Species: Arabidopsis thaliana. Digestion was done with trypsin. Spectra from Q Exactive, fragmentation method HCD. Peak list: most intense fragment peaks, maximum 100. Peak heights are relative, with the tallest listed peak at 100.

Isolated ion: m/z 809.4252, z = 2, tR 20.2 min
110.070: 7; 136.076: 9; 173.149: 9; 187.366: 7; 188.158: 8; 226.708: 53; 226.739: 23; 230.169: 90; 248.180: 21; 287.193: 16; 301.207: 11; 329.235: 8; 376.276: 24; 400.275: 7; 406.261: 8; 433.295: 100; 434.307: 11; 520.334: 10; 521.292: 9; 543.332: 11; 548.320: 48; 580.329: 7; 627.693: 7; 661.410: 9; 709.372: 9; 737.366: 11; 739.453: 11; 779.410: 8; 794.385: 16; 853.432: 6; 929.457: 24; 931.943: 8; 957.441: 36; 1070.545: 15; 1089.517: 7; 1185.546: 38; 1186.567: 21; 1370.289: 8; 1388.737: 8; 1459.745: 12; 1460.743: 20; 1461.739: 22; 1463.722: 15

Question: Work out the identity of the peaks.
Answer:
376.276 → y1 +K(+229.16)
433.295 → y2 +G
548.320 → y3 +D
661.410 → y4 +I
287.193 → b1 +(+229.16)-G
521.292 → b3 +FS
737.366 → b5 +SE
794.385 → b6 +G
957.441 → b7 +Y
1070.545 → b8 +I
1185.546 → b9 +D
406.261 → a2
709.372 → a5
929.457 → a7
136.076 → Y immonium
230.169 → cleaved tag
1186.567 → b9 13C

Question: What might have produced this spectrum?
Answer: (+229.16)-GFSSEGYIDGK(+229.16)
Reliability: near certain

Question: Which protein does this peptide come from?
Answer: 3-oxoacyl-[acyl-carrier-protein] synthase I, chloroplastic (KAS1, P52410), residues 113 to 123; it is shared, with other genes numbering 1.

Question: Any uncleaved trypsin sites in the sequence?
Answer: No, none.